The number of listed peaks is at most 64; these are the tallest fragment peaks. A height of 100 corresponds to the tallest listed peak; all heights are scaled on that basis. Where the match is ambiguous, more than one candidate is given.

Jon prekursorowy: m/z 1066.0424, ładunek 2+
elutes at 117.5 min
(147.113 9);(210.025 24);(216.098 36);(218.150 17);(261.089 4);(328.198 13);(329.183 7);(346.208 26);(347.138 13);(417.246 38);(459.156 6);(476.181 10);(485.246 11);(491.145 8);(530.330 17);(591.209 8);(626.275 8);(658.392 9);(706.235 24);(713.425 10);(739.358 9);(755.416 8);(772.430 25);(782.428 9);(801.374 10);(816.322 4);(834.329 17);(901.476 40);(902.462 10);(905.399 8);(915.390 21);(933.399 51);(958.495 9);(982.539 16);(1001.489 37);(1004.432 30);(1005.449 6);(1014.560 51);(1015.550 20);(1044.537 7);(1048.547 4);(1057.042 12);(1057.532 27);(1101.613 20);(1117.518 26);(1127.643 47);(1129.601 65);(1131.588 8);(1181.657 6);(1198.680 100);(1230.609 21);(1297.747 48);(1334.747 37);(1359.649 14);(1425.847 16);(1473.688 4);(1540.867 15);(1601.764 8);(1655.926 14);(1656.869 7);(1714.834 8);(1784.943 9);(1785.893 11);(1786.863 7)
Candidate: TNMEDDKVALLENQLAQAK, high, 99%
Modifications: none
Molecular formula: C89H151N25O33S
Precursor mass error: +3.5 ppm
Intensity explained: 72%
Cleavages seen: 17 of 18
Measured neutral mass: 2130.070 Da
Peak assignments:
147.113,y1
216.098,b2
218.150,y2
261.089,ME internal
328.198,y3-H2O
329.183,y3-NH3
346.208,y3
347.138,b3
417.246,y4
459.156,b4-NH3
476.181,b4
491.145,MEDD internal
530.330,y5
591.209,b5
658.392,y6
706.235,b6
713.425,y13++
772.430,y7
801.374,b14++
816.322,b7-H2O
834.329,b7
901.476,y8
905.399,a8
915.390,b8-H2O
933.399,b8
958.495,y17++
1004.432,b9
1014.560,y9
1057.042,prec-H2O++
1057.532,prec-NH3++
1117.518,b10
1127.643,y10
1181.657,y11-NH3
1198.680,y11
1230.609,b11
1297.747,y12
1359.649,b12
1425.847,y13
1473.688,b13
1540.867,y14
1601.764,b14
1714.834,b15
1784.943,y16

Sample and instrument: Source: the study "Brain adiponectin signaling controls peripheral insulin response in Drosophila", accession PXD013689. Species sampled: Drosophila melanogaster. The sample was digested using trypsin. Mass spectrometer: Q Exactive.